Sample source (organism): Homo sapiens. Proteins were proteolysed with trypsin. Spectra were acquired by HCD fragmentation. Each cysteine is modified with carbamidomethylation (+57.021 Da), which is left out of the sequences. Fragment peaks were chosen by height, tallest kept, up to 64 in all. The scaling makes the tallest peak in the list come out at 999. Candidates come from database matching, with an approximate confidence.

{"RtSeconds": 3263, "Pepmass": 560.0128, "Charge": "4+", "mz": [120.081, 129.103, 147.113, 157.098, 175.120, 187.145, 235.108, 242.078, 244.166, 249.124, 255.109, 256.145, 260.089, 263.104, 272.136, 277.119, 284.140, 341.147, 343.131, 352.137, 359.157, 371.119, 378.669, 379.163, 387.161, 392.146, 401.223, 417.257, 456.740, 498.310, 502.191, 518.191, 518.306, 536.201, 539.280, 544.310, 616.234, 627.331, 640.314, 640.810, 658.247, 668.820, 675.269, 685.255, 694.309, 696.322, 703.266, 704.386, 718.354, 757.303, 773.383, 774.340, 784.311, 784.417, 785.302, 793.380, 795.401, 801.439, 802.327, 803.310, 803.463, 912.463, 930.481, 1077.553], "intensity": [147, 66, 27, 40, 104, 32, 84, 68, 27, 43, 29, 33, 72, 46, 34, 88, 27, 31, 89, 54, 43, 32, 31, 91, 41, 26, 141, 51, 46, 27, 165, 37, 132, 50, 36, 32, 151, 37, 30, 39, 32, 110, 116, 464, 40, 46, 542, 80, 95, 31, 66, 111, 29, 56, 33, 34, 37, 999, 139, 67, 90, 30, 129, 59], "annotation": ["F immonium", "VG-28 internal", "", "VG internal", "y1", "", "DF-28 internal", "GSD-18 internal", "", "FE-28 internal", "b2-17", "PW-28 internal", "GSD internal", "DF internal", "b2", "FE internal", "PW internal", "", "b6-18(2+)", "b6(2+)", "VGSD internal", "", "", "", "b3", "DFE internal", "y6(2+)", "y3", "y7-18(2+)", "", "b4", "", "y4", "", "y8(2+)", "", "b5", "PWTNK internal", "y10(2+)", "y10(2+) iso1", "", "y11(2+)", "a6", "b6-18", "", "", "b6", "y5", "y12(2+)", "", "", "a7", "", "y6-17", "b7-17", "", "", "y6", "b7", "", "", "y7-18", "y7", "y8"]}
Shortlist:
1) DRDDNSVVGSDFEPWTNKR	0.99
Modified residues: none | Formula: C94H141N29O35 | Calculated mass: 2236.0145 Da | Error: +3.4 ppm | Explained intensity: 85% | Bonds covered: 15 of 18 | Observed mass: 2236.022 Da | Residues the ladder does not order: D1-R2, S10-D11, N17-K18